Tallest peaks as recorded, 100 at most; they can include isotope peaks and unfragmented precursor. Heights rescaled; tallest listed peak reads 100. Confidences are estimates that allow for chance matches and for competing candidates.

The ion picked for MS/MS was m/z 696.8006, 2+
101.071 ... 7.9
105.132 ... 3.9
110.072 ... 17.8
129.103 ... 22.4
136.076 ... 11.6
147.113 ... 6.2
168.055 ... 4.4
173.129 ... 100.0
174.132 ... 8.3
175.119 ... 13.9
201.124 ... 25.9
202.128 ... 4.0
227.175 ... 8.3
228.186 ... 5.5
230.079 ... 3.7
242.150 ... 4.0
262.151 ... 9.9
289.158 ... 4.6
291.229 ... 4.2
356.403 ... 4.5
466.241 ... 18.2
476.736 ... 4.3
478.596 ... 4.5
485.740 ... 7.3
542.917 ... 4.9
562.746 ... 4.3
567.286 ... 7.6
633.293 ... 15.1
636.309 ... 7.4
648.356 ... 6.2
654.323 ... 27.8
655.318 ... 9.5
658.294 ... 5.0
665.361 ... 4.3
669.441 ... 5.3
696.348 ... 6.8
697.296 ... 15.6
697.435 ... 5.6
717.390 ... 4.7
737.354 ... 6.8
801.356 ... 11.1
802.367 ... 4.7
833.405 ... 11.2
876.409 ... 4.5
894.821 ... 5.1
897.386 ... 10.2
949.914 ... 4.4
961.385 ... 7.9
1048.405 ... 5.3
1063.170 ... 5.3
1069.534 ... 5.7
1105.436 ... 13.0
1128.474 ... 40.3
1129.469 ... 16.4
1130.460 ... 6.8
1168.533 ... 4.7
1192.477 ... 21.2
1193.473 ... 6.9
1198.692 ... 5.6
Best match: TVSGSC(+57.02)M(+15.99)STGFSR (0.99)
Modifications: carbamidomethylation on C6 and oxidation on M7 | Formula: C54H89N17O22S2 | Calculated mass: 1391.5810 Da | Error: +4.1 ppm | Explained intensity: 56% | Bonds covered: 9 of 12 | From protein: BRCA1-A complex subunit Abraxas 1 (ABRAXAS1, Q6UWZ7) | Taxon: Homo sapiens | Order not fixed by the main ion series: T1-V2, G4-S5, G10-F11
Ion assignments: a2 173.129, a2 iso1 174.132, y1 175.119, b2 201.124, b2 iso1 202.128, y2 262.151, y4 466.241, y5 567.286, y6-H2O 636.309, y6 654.323, y7-CH4SO 737.354, y7 801.356, y8-CH4SO 897.386, y8 961.385, y10 1105.436, y11-CH4SO 1128.474, y11-CH4SO iso1 1129.469, y11 1192.477, y11 iso1 1193.473

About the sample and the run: The sample was prepared from Homo sapiens. Sample details: strain: VCaP; material: prostate cancer cell line. Digestion was done with trypsin. Precursors were fragmented using HCD; instrument: Q Exactive Plus.